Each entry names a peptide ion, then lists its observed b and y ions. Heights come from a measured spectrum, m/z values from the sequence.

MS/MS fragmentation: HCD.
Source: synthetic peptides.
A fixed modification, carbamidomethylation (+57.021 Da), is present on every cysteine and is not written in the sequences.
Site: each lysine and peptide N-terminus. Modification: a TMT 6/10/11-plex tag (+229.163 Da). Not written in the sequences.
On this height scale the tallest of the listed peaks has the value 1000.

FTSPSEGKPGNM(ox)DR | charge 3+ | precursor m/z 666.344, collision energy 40
[175.119, 1000] [y1]; [290.146, 120] [y2]; [353.153, 20] [y6²⁺]
[377.239, 370] [b1]; [478.286, 290] [b2]; [560.293, 20] [y8²⁺]
[565.318, 400] [b3]; [646.866, 450] [b8²⁺]; [695.393, 20] [b9²⁺]
[705.298, 60] [y6]; [716.856, 20] [y11²⁺]; [723.903, 50] [b10²⁺]
[749.403, 110] [b5]; [780.925, 80] [b11²⁺]; [854.442, 50] [b12²⁺]
[878.446, 140] [b6]; [935.467, 90] [b7]; [1620.785, 80] [y13]

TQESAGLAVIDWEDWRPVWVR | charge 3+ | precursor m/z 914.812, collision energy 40
[175.119, 770] [y1]; [274.187, 60] [y2]; [331.218, 200] [b1]
[406.748, 30] [y6²⁺]; [459.276, 180] [b2]; [460.267, 130] [y3]
[499.788, 1000] [y7²⁺]; [557.301, 60] [y8²⁺]; [559.335, 60] [y4]
[588.319, 260] [b3]; [656.388, 730] [y5]; [675.351, 210] [b4]
[714.862, 370] [y10²⁺]; [746.388, 150] [b5]; [803.410, 780] [b6]
[916.494, 380] [b7]; [970.513, 30] [y15²⁺]; [987.531, 540] [b8]
[998.568, 200] [y7]; [1034.542, 30] [y17²⁺]; [1086.599, 160] [b9]
[1113.595, 30] [y8]; [1314.710, 130] [b11]; [1428.717, 50] [y10]

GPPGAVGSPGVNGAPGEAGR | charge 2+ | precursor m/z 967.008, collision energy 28
[175.119, 40] [y1]; [287.192, 280] [b1]; [303.178, 190] [y3]
[384.244, 110] [b2]; [538.319, 40] [b4]; [586.294, 260] [y6]
[609.356, 170] [b5]; [657.331, 40] [y7]; [708.424, 230] [b6]
[714.353, 70] [y8]; [765.446, 60] [b7]; [823.916, 1000] [y19²⁺]
[828.396, 90] [y9]; [852.478, 280] [b8]; [1006.552, 30] [b10]
[1081.538, 210] [y12]; [1105.620, 60] [b11]; [1168.571, 60] [y13]
[1219.663, 30] [b12]; [1225.592, 210] [y14]; [1276.685, 40] [b13]
[1324.660, 110] [y15]; [1347.722, 210] [b14]; [1395.698, 30] [y16]
[1549.772, 90] [y18]; [1630.839, 40] [b17]; [1646.824, 90] [y19]

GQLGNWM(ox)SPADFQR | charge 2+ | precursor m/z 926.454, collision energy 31
[175.119, 240] [y1]; [287.192, 80] [b1]; [303.178, 30] [y2]
[415.250, 240] [b2]; [450.246, 1000] [y3]; [528.334, 240] [b3]
[565.273, 30] [y4]; [585.356, 100] [b4]; [699.399, 220] [b5]
[733.363, 280] [y6]; [820.395, 180] [y7]; [885.478, 470] [b6]
[1032.513, 90] [b7]; [1119.545, 150] [b8]; [1267.552, 30] [y10]
[1287.635, 20] [b10]; [1324.574, 130] [y11]; [1402.662, 290] [b11]
[1437.658, 70] [y12]; [1677.789, 30] [b13]

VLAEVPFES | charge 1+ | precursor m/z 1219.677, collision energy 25
[329.239, 50] [b1]; [442.323, 70] [b2]; [479.214, 60] [y4]
[513.360, 80] [b3]; [578.282, 20] [y5]; [642.402, 370] [b4]
[741.471, 1000] [b5]; [838.524, 10] [b6]; [985.592, 30] [b7]
[1114.635, 80] [b8]

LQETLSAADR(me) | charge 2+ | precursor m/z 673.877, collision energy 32
[189.135, 1000] [y1]; [304.162, 30] [y2]; [343.254, 390] [b1]
[375.199, 20] [y3]; [446.236, 50] [y4]; [471.313, 180] [b2]
[533.268, 90] [y5]; [600.355, 220] [b3]; [646.352, 90] [y6]
[701.403, 210] [b4]; [747.400, 210] [y7]; [814.487, 160] [b5]
[876.442, 140] [y8]; [901.519, 120] [b6]; [972.556, 120] [b7]
[1004.501, 420] [y9]; [1043.593, 130] [b8]; [1158.620, 620] [b9]

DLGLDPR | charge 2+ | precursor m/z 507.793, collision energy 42
[175.119, 340] [y1]; [272.172, 1000] [y2]; [345.197, 200] [b1]
[458.281, 50] [b2]; [515.303, 110] [b3]; [628.387, 60] [b4]
[743.414, 190] [b5]

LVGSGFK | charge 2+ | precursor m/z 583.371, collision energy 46
[343.254, 1000] [b1]; [376.276, 410] [y1]; [442.323, 230] [b2]
[499.344, 220] [b3]; [523.344, 120] [y2]; [580.366, 150] [y3]
[586.376, 120] [b4]; [643.398, 130] [b5]; [667.398, 140] [y4]
[724.419, 330] [y5]; [790.466, 50] [b6]; [823.488, 220] [y6]

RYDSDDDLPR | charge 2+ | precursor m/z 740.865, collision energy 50
[175.119, 1000] [y1]; [272.172, 440] [y2]; [385.256, 530] [y3]
[386.271, 210] [b1]; [433.714, 160] [b5²⁺]; [491.227, 140] [b6²⁺]
[500.283, 160] [y4]; [548.233, 10] [y9²⁺]; [548.741, 80] [b7²⁺]
[549.335, 50] [b2]; [615.310, 60] [y5]; [664.362, 170] [b3]
[751.394, 20] [b4]; [817.369, 50] [y7]; [866.421, 130] [b5]
[981.448, 120] [b6]; [1095.459, 10] [y9]; [1096.474, 90] [b7]

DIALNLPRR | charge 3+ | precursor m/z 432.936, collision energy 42
[175.119, 580] [y1]; [214.640, 70] [y3²⁺]; [271.182, 100] [y4²⁺]
[328.204, 30] [y5²⁺]; [345.197, 610] [b1]; [384.746, 50] [y6²⁺]
[420.264, 80] [y7²⁺]; [428.273, 150] [y3]; [458.281, 730] [b2]
[476.806, 90] [y8²⁺]; [529.318, 1000] [b3]; [642.402, 280] [b4]
[655.400, 60] [y5]; [756.445, 170] [b5]; [839.521, 40] [y7]

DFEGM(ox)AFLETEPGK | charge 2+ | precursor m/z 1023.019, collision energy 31
[345.197, 150] [b1]; [376.276, 510] [y1]; [433.297, 40] [y2]
[492.266, 80] [b2]; [530.350, 1000] [y3]; [621.308, 220] [b3]
[659.393, 120] [y4]; [678.330, 90] [b4]; [760.440, 200] [y5]
[825.365, 80] [b5]; [889.483, 200] [y6]; [896.402, 90] [b6]
[1002.567, 170] [y7]; [1043.471, 100] [b7]; [1149.635, 130] [y8]
[1156.555, 80] [b8]; [1220.672, 110] [y9]; [1285.597, 80] [b9]
[1367.708, 10] [y10]; [1386.645, 30] [b10]; [1424.729, 50] [y11]
[1515.688, 130] [b11]; [1700.840, 20] [y13]

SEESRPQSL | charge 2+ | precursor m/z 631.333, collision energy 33
[132.102, 20] [y1]; [219.134, 80] [y2]; [317.202, 70] [b1]
[347.193, 10] [y3]; [409.714, 270] [b5²⁺]; [444.245, 170] [y4]
[446.245, 120] [b2]; [458.240, 20] [b6²⁺]; [522.270, 70] [b7²⁺]
[565.786, 90] [b8²⁺]; [575.287, 1000] [b3]; [600.346, 20] [y5]
[662.319, 50] [b4]; [687.378, 240] [y6]; [816.421, 50] [y7]
[818.421, 50] [b5]; [945.464, 40] [y8]

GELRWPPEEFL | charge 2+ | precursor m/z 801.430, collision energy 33
[132.102, 70] [y1]; [279.170, 230] [y2]; [287.192, 80] [b1]
[416.234, 410] [b2]; [436.253, 80] [b5²⁺]; [484.779, 190] [b6²⁺]
[529.318, 90] [b3]; [533.306, 80] [b7²⁺]; [597.827, 690] [b8²⁺]
[634.308, 100] [y5]; [662.348, 1000] [b9²⁺]; [685.419, 400] [b4]
[731.361, 920] [y6]; [735.883, 470] [b10²⁺]; [871.499, 220] [b5]
[917.440, 140] [y7]; [968.552, 40] [b6]; [1073.542, 50] [y8]
[1186.625, 220] [y9]; [1194.647, 90] [b8]; [1323.689, 140] [b9]